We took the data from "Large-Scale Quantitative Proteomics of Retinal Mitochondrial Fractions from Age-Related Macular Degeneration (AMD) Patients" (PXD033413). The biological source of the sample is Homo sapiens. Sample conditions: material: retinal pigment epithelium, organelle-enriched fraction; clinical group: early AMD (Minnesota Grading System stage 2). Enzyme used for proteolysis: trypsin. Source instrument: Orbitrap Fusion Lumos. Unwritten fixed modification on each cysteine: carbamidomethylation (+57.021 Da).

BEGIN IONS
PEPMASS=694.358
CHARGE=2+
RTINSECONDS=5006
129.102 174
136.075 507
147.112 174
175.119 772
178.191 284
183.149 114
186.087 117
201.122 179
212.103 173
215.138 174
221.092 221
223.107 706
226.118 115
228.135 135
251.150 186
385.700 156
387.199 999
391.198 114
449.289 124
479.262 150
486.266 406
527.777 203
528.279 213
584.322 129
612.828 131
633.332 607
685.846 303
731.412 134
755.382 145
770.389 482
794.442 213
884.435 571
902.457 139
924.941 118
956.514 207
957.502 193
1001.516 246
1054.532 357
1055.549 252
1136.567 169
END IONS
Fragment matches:
y(1): 175.119
y(3): 387.199
y(4): 486.266
y(5): 633.332
y(6): 770.389
y(6)^2: 385.700
y(7): 884.435
y(9): 1054.532
y(9)^2: 527.777
y(10)^2: 584.322
y(11)^2: 612.828
b(2): 221.092
b(4): 391.198
b(7): 755.382
b(8): 902.457
b(9): 1001.516
prec-17^2: 685.846
internal-LN: 228.135
Imm-Y: 136.075
y(9)^2 iso1: 528.279
Proposed peptide: YGLGLNHFVPDR
Probability: 99%
Modifications: none
Source protein: Retinoid isomerohydrolase (RPE65, Q16518)
Species: Homo sapiens
Residues the ladder does not order: P10-D11